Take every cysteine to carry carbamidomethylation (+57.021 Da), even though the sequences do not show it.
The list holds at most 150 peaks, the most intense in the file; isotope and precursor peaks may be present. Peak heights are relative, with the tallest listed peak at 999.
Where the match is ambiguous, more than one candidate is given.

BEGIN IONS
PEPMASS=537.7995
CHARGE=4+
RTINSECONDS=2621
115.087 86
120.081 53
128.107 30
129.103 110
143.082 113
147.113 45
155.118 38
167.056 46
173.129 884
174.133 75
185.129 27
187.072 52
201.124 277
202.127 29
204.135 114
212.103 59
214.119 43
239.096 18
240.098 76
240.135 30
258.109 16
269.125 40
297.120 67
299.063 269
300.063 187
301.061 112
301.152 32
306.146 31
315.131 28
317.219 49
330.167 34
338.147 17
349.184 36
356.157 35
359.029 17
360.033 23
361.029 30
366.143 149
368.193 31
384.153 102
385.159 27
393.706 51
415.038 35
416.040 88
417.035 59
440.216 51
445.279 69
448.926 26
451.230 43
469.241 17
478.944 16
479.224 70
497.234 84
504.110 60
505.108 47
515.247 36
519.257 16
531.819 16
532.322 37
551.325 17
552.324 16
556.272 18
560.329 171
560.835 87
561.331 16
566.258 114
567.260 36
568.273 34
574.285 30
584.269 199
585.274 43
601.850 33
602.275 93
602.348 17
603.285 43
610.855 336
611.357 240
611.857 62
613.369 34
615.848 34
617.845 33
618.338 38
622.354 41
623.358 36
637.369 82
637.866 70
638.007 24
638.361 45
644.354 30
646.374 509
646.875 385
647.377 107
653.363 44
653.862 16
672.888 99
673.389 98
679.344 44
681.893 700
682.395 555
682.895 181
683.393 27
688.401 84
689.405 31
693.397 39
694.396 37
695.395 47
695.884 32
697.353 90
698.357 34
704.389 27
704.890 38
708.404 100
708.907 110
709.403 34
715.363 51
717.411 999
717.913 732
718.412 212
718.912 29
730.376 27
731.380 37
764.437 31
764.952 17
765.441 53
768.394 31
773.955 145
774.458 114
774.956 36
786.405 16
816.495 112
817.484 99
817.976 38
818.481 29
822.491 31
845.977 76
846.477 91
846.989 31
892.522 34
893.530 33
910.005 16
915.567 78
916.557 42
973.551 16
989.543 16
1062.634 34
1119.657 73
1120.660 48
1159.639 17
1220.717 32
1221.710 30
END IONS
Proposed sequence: TVEGAGSIAAATGFVKKDQLGK (prob. 0.99)
Molecular formula: C94H158N26O31; Precursor mass error: +4.8 ppm; Share of listed intensity explained: 75%; Protein's organism: Homo sapiens; Observed mass: 2147.169 Da
Peak identities:
147.113,y1
204.135,y2
317.219,y3
445.279,y4
688.401,y6
816.495,y7
915.567,y8
1062.634,y9
531.819,y9(2+)
1119.657,y10
560.329,y10(2+)
610.855,y11(2+)
646.374,y12(2+)
681.893,y13(2+)
717.411,y14(2+)
773.955,y15(2+)
845.977,y17(2+)
910.005,y19(2+)
201.124,b2
330.167,b3
515.247,b6
602.275,b7
715.363,b8
786.405,b9
129.103,y1-H2O
551.325,y10-H2O(2+)
601.850,y11-H2O(2+)
637.369,y12-H2O(2+)
672.888,y13-H2O(2+)
708.404,y14-H2O(2+)
764.952,y15-H2O(2+)
765.441,y15-NH3(2+)
440.216,b5-H2O
497.234,b6-H2O
584.269,b7-H2O
697.353,b8-H2O
768.394,b9-H2O
173.129,a2
574.285,a7
115.087,internal-AA-CO
143.082,internal-AA
185.129,internal-IA
187.072,internal-EG
214.119,internal-AAA
240.098,internal-EGA-H2O
258.109,internal-EGA
301.152,internal-AATG
306.146,internal-TGF
315.131,internal-EGAG
120.081,immonium F
174.133,a2 isotope
202.127,b2 isotope
560.835,y10(2+) isotope
585.274,b7-H2O isotope
602.348,y11-H2O(2+) isotope
611.357,y11(2+) isotope
611.857,y11(2+) 2nd isotope
637.866,y12-H2O(2+) isotope
646.875,y12(2+) isotope
647.377,y12(2+) 2nd isotope
673.389,y13-H2O(2+) isotope
682.395,y13(2+) isotope
682.895,y13(2+) 2nd isotope
683.393,y13(2+) 3rd isotope
689.405,y6 isotope
698.357,b8-H2O isotope
708.907,y14-H2O(2+) isotope
709.403,y14-H2O(2+) 2nd isotope
717.913,y14(2+) isotope
718.412,y14(2+) 2nd isotope
718.912,y14(2+) 3rd isotope
774.458,y15(2+) isotope
774.956,y15(2+) 2nd isotope
846.477,y17(2+) isotope
1120.660,y10 isotope

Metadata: Sample origin: Homo sapiens. Digest: trypsin. Which fragmentation method? HCD.